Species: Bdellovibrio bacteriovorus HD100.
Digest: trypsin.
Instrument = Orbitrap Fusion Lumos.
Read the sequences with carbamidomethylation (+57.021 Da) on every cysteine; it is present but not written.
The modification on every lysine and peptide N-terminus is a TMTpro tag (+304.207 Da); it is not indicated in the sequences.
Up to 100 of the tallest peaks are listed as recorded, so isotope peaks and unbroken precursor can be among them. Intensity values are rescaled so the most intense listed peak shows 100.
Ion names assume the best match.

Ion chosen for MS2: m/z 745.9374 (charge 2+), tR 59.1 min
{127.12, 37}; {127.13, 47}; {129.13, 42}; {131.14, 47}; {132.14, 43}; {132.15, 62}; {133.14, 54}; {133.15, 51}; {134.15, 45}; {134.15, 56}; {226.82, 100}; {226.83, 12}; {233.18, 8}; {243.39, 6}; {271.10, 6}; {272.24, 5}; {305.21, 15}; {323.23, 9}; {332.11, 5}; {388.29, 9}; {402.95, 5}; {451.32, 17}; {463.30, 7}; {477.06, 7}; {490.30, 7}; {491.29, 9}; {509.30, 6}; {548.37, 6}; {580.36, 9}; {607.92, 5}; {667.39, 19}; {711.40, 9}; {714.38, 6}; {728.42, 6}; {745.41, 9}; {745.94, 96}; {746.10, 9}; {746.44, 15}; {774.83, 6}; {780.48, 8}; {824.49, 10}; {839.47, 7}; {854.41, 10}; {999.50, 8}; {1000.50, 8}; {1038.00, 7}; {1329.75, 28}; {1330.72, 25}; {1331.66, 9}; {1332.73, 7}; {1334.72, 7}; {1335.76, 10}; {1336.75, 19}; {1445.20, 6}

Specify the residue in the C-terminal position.
It is lysine (K).

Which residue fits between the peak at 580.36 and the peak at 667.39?
The residue mass of serine (S) is 87.03, which matches the gap of 87.03.

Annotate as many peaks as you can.
| m/z | ion |
|---|---|
| 451.32 | y1 |
| 580.36 | y2 |
| 667.39 | y3 |
| 780.48 | y4 |
| 509.30 | b2 |
| 711.40 | b4 |
| 824.49 | b5 |
| 491.29 | b2-H2O |
| 745.94 | p++ |
| 305.21 | whole tag |
| 127.12 | tag reporter |
| 127.13 | tag reporter |
| 129.13 | tag reporter |
| 131.14 | tag reporter |
| 132.14 | tag reporter |
| 132.15 | tag reporter |
| 133.14 | tag reporter |
| 133.15 | tag reporter |
| 134.15 | tag reporter |
| 134.15 | tag reporter |
| 746.44 | p++ isotope |

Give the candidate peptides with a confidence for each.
{"GFTTISEK": 0.99}

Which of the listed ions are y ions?
y1, y2, y3 and y4.

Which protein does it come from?
Adenylate cyclase (cyaK, Q6MJX6), residues 633 to 640.

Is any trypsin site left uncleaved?
It has none.